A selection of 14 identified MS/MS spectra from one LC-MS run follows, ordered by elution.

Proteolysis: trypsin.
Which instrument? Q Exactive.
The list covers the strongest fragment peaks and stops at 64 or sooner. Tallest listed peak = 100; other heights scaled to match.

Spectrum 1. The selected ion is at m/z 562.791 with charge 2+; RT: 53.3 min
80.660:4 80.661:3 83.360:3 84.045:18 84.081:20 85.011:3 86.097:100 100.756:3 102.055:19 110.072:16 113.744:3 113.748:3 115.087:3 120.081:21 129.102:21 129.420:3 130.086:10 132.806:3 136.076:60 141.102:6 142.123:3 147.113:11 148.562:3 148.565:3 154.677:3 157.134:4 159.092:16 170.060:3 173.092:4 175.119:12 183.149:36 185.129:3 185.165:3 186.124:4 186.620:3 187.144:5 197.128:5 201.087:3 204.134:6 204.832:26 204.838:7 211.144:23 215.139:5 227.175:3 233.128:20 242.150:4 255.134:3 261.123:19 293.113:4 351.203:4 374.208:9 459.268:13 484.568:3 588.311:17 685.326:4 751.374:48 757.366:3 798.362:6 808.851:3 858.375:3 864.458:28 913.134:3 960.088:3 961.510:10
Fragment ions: 175.119 -> y1; 459.268 -> y4; 588.311 -> y5; 751.374 -> y6; 864.458 -> y7; 961.510 -> y8; 261.123 -> b2; 374.208 -> b3; 233.128 -> a2; 173.092 -> internal EA-CO; 183.149 -> internal PL-CO; 201.087 -> internal EA; 211.144 -> internal PL; 293.113 -> internal YE; 84.045 -> E-H2O immonium; 86.097 -> L/I immonium; 102.055 -> E immonium; 136.076 -> Y immonium
ID: YPLYEAVNR, almost certain

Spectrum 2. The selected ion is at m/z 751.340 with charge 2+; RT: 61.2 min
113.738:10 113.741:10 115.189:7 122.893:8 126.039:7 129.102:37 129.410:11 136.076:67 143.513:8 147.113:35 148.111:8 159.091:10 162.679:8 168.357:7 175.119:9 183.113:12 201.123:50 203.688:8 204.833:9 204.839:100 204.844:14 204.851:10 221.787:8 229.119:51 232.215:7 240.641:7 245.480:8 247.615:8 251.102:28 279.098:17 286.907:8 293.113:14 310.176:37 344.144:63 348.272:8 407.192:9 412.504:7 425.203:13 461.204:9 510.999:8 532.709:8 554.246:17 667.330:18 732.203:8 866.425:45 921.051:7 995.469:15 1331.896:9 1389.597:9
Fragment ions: 147.113 -> y1; 310.176 -> y2; 425.203 -> y3; 554.246 -> y4; 667.330 -> y5; 866.425 -> y7; 995.469 -> y8; 229.119 -> b2; 344.144 -> b3; 129.102 -> y1-H2O; 407.192 -> y3-H2O; 201.123 -> a2; 251.102 -> internal DY-CO; 279.098 -> internal DY; 293.113 -> internal YE; 136.076 -> Y immonium
ID: IDDYEAQLEDYK, almost certain

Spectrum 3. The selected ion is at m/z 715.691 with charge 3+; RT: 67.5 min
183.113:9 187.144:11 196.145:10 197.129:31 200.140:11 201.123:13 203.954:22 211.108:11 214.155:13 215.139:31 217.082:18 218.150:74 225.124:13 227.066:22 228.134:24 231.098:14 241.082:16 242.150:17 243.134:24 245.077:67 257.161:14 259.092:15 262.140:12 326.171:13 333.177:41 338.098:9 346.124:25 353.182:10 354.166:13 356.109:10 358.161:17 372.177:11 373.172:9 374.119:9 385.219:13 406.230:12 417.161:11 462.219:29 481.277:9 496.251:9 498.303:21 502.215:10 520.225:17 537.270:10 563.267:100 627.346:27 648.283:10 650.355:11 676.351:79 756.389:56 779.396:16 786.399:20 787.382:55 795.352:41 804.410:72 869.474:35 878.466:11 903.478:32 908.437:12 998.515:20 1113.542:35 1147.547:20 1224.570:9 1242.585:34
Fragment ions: 218.150 -> y2; 406.230 -> y4; 537.270 -> y5; 650.355 -> y6; 779.396 -> y7; 878.466 -> y8; 215.139 -> b2; 496.251 -> b5; 200.140 -> y2-H2O; 201.123 -> y2-NH3; 197.129 -> b2-H2O; 187.144 -> a2
ID: ITGSHTEINADGAVELMTSAK, highly likely

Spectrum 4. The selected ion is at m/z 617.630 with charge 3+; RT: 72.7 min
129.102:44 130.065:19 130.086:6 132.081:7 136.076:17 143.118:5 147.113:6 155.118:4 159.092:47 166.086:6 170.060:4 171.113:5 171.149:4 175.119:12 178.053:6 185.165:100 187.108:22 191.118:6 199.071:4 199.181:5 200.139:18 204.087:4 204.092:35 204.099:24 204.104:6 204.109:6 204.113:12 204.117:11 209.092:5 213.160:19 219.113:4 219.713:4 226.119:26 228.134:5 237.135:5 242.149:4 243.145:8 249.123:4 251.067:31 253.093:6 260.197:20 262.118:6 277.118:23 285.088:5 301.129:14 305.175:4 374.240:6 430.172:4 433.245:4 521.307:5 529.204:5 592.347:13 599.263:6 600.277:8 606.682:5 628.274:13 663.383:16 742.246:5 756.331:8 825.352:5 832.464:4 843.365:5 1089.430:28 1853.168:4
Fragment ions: 260.197 -> y2; 374.240 -> y3; 521.307 -> y4; 592.347 -> y5; 663.383 -> y6; 277.118 -> b2; 529.204 -> b4; 628.274 -> b5; 756.331 -> b6; 843.365 -> b7; 1089.430 -> b9; 825.352 -> b7-H2O; 249.123 -> a2; 600.277 -> a5
ID: FEDHVQSMDVAAFNKI, almost certain

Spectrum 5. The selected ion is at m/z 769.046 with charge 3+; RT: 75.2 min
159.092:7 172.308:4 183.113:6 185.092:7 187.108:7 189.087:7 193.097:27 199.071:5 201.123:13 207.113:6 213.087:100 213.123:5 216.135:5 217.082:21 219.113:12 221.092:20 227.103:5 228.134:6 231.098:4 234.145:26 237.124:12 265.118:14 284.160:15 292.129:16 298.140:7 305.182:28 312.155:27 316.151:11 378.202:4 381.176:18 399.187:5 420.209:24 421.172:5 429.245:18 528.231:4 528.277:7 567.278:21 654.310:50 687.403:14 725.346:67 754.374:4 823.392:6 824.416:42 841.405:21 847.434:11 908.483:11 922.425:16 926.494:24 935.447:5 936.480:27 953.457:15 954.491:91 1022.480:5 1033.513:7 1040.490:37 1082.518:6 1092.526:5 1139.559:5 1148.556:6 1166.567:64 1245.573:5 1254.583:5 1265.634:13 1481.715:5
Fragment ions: 234.145 -> y2; 305.182 -> y3; 420.209 -> y4; 567.278 -> y5; 654.310 -> y6; 725.346 -> y7; 824.416 -> y8; 953.457 -> y9; 1040.490 -> y10; 1139.559 -> y11; 1254.583 -> y12; 528.277 -> b4; 754.374 -> b6; 841.405 -> b7; 954.491 -> b8; 1166.567 -> b10; 1265.634 -> b11; 1481.715 -> b13; 216.135 -> y2-H2O; 935.447 -> y9-H2O; 1022.480 -> y10-H2O; 823.392 -> b7-H2O; 936.480 -> b8-H2O; 1148.556 -> b10-H2O; 231.098 -> a2; 926.494 -> a8; 183.113 -> internal SL-H2O; 185.092 -> internal PD-CO; 187.108 -> internal VS; 189.087 -> internal ES-CO; 199.071 -> internal ES-H2O; 201.123 -> internal SL; 213.087 -> internal PD; 217.082 -> internal ES; 227.103 -> internal PE; 298.140 -> internal VSE-H2O; 312.155 -> internal PDV; 316.151 -> internal VSE; 399.187 -> internal PDVS; 421.172 -> internal ASFD; 528.231 -> internal PDVSE
ID: EELRPESLPDVSEVASFDASK, almost certain

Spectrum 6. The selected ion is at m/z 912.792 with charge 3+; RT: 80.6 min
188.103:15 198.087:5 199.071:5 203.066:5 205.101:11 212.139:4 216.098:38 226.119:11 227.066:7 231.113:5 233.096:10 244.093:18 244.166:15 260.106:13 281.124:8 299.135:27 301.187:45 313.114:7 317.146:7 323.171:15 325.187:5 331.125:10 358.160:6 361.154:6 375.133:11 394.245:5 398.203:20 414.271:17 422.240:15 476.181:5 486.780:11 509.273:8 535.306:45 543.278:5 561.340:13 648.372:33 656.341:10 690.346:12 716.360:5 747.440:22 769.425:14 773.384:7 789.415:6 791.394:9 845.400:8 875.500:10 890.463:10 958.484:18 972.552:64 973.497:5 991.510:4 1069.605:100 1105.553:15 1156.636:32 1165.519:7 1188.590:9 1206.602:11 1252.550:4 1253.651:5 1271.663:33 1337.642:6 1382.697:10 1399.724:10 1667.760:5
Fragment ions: 244.166 -> y2; 301.187 -> y3; 414.271 -> y4; 561.340 -> y5; 648.372 -> y6; 747.440 -> y7; 875.500 -> y8; 972.552 -> y9; 486.780 -> y9++; 1069.605 -> y10; 535.306 -> y10++; 1156.636 -> y11; 1271.663 -> y12; 1399.724 -> y13; 216.098 -> b2; 317.146 -> b3; 716.360 -> b7; 845.400 -> b8; 958.484 -> b9; 1105.553 -> b10; 1206.602 -> b11; 1337.642 -> b12; 1667.760 -> b15; 1253.651 -> y12-H2O; 1382.697 -> y13-NH3; 198.087 -> b2-H2O; 199.071 -> b2-NH3; 299.135 -> b3-H2O; 398.203 -> b4-H2O; 1188.590 -> b11-H2O; 188.103 -> a2; 203.066 -> internal DS; 205.101 -> internal TM-CO; 226.119 -> internal PQ; 233.096 -> internal TM; 244.093 -> internal QD; 260.106 -> internal MQ; 313.114 -> internal QDS-H2O; 323.171 -> internal PPQ; 325.187 -> internal PQV; 331.125 -> internal QDS; 358.160 -> internal DEL; 361.154 -> internal TMQ; 375.133 -> internal MQD; 422.240 -> internal PPQV; 476.181 -> internal TMQD; 509.273 -> internal PPQVS; 656.341 -> internal PPQVSF
ID: NTTVGKDELFTMQDSPPQVSFIGPK, almost certain

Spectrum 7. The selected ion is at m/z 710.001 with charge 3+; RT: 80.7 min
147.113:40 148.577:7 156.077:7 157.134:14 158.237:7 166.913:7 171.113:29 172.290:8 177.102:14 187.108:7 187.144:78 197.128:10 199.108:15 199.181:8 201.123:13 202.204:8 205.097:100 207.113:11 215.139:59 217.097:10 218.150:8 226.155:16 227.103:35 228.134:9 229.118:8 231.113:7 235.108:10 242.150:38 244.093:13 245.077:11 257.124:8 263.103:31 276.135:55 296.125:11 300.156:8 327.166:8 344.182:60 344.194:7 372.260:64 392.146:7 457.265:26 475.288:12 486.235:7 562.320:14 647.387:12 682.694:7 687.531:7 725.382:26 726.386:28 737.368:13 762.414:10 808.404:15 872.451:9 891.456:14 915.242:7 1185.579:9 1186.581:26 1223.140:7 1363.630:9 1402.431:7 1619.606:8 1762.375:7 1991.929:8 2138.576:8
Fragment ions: 147.113 -> y1; 372.260 -> y3; 647.387 -> y5; 762.414 -> y6; 891.456 -> y7; 1363.630 -> y11; 205.097 -> b2; 276.135 -> b3; 242.150 -> y4-NH3++; 486.235 -> b5-NH3; 177.102 -> a2; 392.146 -> internal EDF
ID: FGALNFDDEDLEDFQPKK, highly likely

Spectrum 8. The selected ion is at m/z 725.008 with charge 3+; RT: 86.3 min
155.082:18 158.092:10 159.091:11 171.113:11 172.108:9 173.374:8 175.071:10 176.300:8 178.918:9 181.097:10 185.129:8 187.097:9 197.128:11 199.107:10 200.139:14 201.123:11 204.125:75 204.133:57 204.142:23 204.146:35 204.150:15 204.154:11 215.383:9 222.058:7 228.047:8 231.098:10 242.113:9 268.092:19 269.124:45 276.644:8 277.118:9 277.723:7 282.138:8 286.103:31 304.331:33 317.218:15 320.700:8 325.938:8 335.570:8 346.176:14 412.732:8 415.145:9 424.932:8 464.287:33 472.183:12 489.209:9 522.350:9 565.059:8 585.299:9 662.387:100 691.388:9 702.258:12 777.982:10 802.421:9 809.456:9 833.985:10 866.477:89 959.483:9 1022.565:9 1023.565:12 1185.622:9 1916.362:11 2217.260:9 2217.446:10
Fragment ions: 204.133 -> y2; 317.218 -> y3; 464.287 -> y4; 662.387 -> y6; 809.456 -> y7; 866.477 -> y8; 1022.565 -> y10; 1185.622 -> y11; 286.103 -> b3-H2O; 415.145 -> b4-H2O; 702.258 -> b7-H2O; 175.071 -> a2; 269.124 -> internal PGN; 346.176 -> internal FPT; 489.209 -> internal PGNYG
ID: DSTETGEPGNYGVGFPTFLGK, highly likely

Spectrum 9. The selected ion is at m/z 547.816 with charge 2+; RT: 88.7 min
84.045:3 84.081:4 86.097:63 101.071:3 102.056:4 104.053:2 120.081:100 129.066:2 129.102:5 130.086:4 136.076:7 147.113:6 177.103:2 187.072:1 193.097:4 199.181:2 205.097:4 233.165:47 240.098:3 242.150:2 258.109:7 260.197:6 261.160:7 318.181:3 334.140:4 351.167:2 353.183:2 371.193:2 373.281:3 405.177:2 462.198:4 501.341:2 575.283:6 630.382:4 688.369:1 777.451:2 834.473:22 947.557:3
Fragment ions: 147.113 -> y1; 260.197 -> y2; 373.281 -> y3; 501.341 -> y4; 630.382 -> y5; 777.451 -> y6; 834.473 -> y7; 947.557 -> y8; 261.160 -> b2; 318.181 -> b3; 129.102 -> y1-H2O; 130.086 -> y1-NH3; 233.165 -> a2; 177.103 -> internal GF-CO; 205.097 -> internal GF; 240.098 -> internal EQ-H2O; 242.150 -> internal QI; 258.109 -> internal EQ; 334.140 -> internal GFE; 353.183 -> internal EQI-H2O; 371.193 -> internal EQI; 405.177 -> internal FEQ; 462.198 -> internal GFEQ; 84.045 -> E-H2O immonium; 84.081 -> K-NH3 immonium; 86.097 -> L/I immonium; 101.071 -> Q immonium; 102.056 -> E immonium; 120.081 -> F immonium
ID: FLGFEQILK, almost certain

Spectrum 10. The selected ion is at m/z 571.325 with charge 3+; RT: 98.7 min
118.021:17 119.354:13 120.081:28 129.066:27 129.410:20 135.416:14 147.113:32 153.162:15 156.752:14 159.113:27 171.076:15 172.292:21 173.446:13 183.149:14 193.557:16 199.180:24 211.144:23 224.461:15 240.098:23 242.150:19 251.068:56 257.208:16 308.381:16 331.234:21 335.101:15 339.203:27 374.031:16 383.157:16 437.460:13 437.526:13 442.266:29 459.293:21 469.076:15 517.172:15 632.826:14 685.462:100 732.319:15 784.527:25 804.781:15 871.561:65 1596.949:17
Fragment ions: 147.113 -> y1; 331.234 -> y3; 459.293 -> y4; 685.462 -> y6; 784.527 -> y7; 871.561 -> y8; 442.266 -> y4-NH3; 383.157 -> b4-H2O; 339.203 -> internal PLQ
ID: ESSPLQQASVLLQLAK, highly likely

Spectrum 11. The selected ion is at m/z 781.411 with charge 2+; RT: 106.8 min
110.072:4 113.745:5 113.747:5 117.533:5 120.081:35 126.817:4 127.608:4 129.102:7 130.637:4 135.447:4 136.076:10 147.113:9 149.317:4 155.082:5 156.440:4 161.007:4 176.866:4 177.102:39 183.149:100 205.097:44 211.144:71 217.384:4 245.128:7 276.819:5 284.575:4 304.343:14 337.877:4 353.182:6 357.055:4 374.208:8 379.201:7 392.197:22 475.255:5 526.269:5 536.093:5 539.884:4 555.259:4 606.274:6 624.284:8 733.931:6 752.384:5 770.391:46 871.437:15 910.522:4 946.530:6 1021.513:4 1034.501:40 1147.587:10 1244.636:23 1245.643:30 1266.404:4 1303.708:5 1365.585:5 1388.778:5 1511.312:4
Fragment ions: 147.113 -> y1; 379.201 -> y3; 526.269 -> y4; 770.391 -> y6; 871.437 -> y7; 1034.501 -> y8; 1147.587 -> y9; 1244.636 -> y10; 205.097 -> b2; 129.102 -> y1-H2O; 752.384 -> y6-H2O; 177.102 -> a2; 183.149 -> internal IP-CO; 211.144 -> internal IP; 245.128 -> internal PF; 374.208 -> internal PLY; 392.197 -> internal PFF; 475.255 -> internal PLYT; 624.284 -> internal PFFMT; 120.081 -> F immonium; 136.076 -> Y immonium; 1245.643 -> y10 iso1
ID: GFIPLYTPFFMTK, almost certain

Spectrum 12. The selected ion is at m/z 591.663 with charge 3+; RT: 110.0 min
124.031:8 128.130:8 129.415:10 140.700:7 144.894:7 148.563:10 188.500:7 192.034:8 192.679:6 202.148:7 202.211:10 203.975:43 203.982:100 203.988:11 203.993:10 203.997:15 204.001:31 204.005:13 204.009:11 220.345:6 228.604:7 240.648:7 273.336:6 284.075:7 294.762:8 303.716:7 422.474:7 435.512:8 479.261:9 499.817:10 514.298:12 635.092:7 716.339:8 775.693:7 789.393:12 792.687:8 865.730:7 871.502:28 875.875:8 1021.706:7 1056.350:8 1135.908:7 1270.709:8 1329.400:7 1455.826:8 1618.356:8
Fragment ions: 514.298 -> y4; 871.502 -> y7; 479.261 -> b4; 789.393 -> b6
ID: HLIDYFIPFLPLER, highly likely

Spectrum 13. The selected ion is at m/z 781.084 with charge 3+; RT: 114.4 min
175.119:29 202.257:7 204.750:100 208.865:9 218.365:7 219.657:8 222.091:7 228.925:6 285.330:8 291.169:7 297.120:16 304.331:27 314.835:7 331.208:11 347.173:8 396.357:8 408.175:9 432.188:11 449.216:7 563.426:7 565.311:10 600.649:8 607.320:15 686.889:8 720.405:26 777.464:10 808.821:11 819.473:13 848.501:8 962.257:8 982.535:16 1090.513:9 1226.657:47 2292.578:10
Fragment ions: 175.119 -> y1; 331.208 -> y3; 607.320 -> y5; 720.405 -> y6; 819.473 -> y7; 982.535 -> y8; 565.311 -> y9++; 1226.657 -> y10; 347.173 -> b3
ID: FAQVNLLSNQPFYVIFEGVR, highly likely

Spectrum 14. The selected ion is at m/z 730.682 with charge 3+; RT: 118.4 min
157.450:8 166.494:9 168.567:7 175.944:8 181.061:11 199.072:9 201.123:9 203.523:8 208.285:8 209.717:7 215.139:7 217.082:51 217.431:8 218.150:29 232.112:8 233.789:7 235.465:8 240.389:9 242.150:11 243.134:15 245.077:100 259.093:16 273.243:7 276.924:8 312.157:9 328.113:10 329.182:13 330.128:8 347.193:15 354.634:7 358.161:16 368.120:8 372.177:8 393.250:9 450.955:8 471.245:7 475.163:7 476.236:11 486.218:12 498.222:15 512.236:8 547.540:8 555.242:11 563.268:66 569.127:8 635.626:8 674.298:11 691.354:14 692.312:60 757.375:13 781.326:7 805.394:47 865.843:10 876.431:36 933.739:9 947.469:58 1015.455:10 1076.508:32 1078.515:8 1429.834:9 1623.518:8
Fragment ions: 218.150 -> y2; 347.193 -> y3; 476.236 -> y4; 563.268 -> y5; 692.312 -> y6; 805.394 -> y7; 876.431 -> y8; 947.469 -> y9; 1076.508 -> y10; 245.077 -> b2; 358.161 -> b3; 486.218 -> b4; 757.375 -> b7; 1015.455 -> b9; 201.123 -> y2-NH3; 329.182 -> y3-H2O; 674.298 -> y6-H2O; 555.242 -> b5-H2O; 217.082 -> a2; 215.139 -> internal EL-CO; 242.150 -> internal LQ; 243.134 -> internal EL; 259.093 -> internal EE; 330.128 -> internal EEA; 372.177 -> internal LEE; 471.245 -> internal LEEV
ID: DELQSALEEVEAALESEEAK, almost certain